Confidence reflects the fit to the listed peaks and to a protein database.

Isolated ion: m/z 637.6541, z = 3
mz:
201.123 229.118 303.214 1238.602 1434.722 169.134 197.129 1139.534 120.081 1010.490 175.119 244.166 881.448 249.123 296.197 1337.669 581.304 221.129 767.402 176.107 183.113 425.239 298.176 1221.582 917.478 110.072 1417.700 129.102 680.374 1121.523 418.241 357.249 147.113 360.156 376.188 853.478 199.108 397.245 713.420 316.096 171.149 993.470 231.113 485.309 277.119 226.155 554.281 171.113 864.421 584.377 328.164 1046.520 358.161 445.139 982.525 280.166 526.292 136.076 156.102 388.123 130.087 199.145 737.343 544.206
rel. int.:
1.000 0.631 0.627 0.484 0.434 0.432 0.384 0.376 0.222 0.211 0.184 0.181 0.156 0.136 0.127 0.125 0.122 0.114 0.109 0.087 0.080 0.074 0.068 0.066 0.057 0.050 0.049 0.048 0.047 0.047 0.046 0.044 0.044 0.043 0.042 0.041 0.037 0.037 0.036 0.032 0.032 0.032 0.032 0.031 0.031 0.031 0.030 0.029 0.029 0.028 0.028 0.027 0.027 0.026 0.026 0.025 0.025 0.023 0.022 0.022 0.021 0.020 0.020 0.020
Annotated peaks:
175.119 y1
303.214 y2
418.241 y3
581.304 y4
680.374 y5
767.402 y6
881.448 y7
1010.490 y8
1139.534 y9
1238.602 y10
1337.669 y11
1434.722 y12
229.118 b2
376.188 b3
864.421 y7-NH3
993.470 y8-NH3
1121.523 y9-H2O
1221.582 y10-NH3
1417.700 y12-NH3
201.123 a2
169.134 int. PV-CO
171.113 int. TP-CO
171.149 int. VV-CO
197.129 int. PV
199.108 int. TP
199.145 int. VV
221.129 int. FT-CO
231.113 int. FT-H2O
249.123 int. FT
277.119 int. EF
280.166 int. TPV-H2O
296.197 int. PVV
298.176 int. TPV
358.161 int. VEE
397.245 int. TPVV
425.239 int. PVVE
554.281 int. PVVEE
120.081 Imm-F
136.076 Imm-Y
Hits: {"VEFTPVVEENSVYDKR": 0.99}
Formula: C85H131N21O29; Calculated monoisotopic mass: 1909.9422 Da; Precursor mass error: -0.9 ppm; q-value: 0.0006; Precursor neutral mass: 1909.940 Da

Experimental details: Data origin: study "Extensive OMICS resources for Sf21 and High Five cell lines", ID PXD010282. The study's record names Spodoptera frugiperda and Trichoplusia ni. Experimental condition: strain: Sf21; material: cells; extract: tryptic peptides, high pH reversed-phase prefractionated; method: MaxQuant Andromeda peak list, HCD FTMS. The peptides come from proteins digested with trypsin. Fragment m/z values are singly charged equivalents where a charge could be assigned, and as recorded otherwise.